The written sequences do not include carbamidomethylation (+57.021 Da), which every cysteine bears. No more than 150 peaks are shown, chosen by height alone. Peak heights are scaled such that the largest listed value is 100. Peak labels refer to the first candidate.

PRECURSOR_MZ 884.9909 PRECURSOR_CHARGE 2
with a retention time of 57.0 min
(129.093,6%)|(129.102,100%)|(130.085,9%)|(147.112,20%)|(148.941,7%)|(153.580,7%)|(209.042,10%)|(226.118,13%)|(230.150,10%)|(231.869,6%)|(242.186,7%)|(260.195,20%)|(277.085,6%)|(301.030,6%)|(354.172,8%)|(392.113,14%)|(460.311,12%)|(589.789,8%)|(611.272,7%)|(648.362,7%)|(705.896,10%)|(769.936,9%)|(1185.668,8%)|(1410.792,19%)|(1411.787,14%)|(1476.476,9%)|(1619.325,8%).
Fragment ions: y1 at 147.11, y2 at 260.20, y4 at 460.31, y10 at 1185.67, y12 at 1410.79, y12(2+) at 705.90, y13(2+) at 769.94, y1-18 at 129.10, y1-17 at 130.09, y2-18 at 242.19, y11-18(2+) at 648.36, b10-18(2+) at 589.79, int(PQQ) at 354.17, int(PQQEQ) at 611.27, y12 M+1 at 1411.79
Putative peptide: ETKPQQEQQVLSLLK (0.90)
PTMs: none
Molecular formula: C77H133N21O26
Monoisotopic mass: 1767.9731 Da
Precursor error: -3.3 ppm
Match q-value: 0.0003
Precursor neutral mass: 1767.967 Da
Residues the ladder does not order: E1-T2, P4-Q5, Q6-L11, S12-L13

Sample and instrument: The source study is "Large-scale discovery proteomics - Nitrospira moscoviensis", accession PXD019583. The sample material stems from Nitrospira moscoviensis. Experimental condition: run type: fraction series; strain: M-1; genome: NZ_CP011801.1; material: cells; medium: NOB mineral salts medium with nitrite; setting: membrane bioreactor, steady state; extract: soluble protein fraction, high pH reversed-phase fractionated; fraction: high pH fraction 8. The protease here was trypsin. These spectra were measured on Q Exactive.